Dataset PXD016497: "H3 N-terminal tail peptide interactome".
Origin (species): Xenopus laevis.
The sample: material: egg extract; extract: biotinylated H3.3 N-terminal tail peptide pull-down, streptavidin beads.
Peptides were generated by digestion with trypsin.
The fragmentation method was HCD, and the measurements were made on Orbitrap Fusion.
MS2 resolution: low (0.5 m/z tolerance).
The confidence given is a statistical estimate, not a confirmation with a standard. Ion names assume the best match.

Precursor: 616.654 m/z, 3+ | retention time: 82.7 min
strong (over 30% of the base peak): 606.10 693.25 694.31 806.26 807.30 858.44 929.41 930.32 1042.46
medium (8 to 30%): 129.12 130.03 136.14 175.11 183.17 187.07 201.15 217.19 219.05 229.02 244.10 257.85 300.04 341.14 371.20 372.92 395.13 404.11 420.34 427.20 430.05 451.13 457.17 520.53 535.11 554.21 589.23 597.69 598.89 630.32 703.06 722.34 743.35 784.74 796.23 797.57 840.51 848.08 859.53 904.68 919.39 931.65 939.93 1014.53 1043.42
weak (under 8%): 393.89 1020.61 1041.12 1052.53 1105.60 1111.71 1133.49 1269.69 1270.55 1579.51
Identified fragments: 175.11 = y1; 420.34 = y4; 535.11 = y5; 606.10 = y6; 693.25 = y7; 806.26 = y8; 919.39 = y9; 1105.60 = y11; 371.20 = b3; 630.32 = b6; 743.35 = b7; 858.44 = b8; 430.05 = b8^2+; 929.41 = b9; 1042.46 = b10; 589.23 = y6-NH3; 840.51 = b8-H2O; 244.10 = a2 or y2-H2O; 694.31 = y7 M+1; 807.30 = y8 M+1; 859.53 = b8 M+1; 930.32 = b9 M+1; 1043.42 = b10 M+1
Best match: DRVTSAIDAILSADSASR
Confidence in the match: 85%
Lower-ranked matches: REVSSAIDAILSADSASR (confidence 10%)
The evidence is split between these peptides.
Molecular formula: C75H130N24O30
Share of listed intensity explained: 61%
Cleavages seen: 11 of 17
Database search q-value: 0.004
Order not fixed by the main ion series: D1-V3, T4-A6, S15-S17